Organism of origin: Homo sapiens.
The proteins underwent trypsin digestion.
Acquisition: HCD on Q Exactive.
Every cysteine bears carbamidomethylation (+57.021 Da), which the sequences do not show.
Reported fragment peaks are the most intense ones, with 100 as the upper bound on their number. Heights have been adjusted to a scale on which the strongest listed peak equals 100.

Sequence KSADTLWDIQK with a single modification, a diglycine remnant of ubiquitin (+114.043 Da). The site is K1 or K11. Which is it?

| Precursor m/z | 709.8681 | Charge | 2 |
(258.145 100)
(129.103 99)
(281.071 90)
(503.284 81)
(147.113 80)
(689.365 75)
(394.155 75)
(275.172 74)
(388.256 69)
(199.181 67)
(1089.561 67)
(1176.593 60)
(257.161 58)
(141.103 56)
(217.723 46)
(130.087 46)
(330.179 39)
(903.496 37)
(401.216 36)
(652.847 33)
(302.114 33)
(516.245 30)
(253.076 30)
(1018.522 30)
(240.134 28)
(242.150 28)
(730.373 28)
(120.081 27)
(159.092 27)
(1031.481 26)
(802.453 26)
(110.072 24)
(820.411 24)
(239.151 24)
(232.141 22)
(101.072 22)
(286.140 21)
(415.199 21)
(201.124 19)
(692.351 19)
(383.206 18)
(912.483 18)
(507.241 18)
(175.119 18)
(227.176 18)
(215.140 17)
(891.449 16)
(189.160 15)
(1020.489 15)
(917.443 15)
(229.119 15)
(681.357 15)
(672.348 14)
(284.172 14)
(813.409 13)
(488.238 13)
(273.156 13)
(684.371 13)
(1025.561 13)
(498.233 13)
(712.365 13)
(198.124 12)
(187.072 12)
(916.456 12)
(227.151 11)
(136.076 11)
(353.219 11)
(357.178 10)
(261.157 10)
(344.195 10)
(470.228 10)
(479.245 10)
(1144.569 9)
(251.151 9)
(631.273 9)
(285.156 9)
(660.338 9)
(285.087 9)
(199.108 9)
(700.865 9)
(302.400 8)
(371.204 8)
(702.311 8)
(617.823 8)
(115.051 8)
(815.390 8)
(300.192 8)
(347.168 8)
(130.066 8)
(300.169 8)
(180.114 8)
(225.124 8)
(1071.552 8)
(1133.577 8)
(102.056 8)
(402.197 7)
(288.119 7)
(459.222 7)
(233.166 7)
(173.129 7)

Take y1 at 147.113, y4 at 503.284 and y5 at 689.365: this evidence fits K1 and not K11. The site is K1, and the peptide is written K(+114.04)SADTLWDIQK.

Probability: 99%
Interpreted peaks: y1 +K (147.113) | y2 +Q (275.172) | y3 +I (388.256) | y4 +D (503.284) | y5 +W (689.365) | y6 +L (802.453) | y7 +T (903.496) | y8 +D (1018.522) | y9 +A (1089.561) | y10 +S (1176.593) | b2 +K(+114.04)S (330.179) | b3 +A (401.216) | b4 +D (516.245) | b6 +TL (730.373) | b7 +W (916.456) | b8 +D (1031.481) | b9 +I (1144.569) | y1-H2O (129.103) | y1-NH3 (130.087) | y2-H2O (257.161) | y2-NH3 (258.145) | y9-H2O (1071.552) | b3-H2O (383.206) | b4-H2O (498.233) | b6-H2O (712.365) | b6-NH3^2 (357.178) | b8-H2O^2 (507.241) | p-H2O^2 (700.865) | internal AD (187.072) | internal DI-CO (201.124) | internal TL (215.140) | internal DI (229.119) | internal IQ (242.150) | internal ADT (288.119) | internal LW (300.169) | internal WD (302.114) | internal LWD (415.199) | immonium Q (101.072) | immonium W (159.092)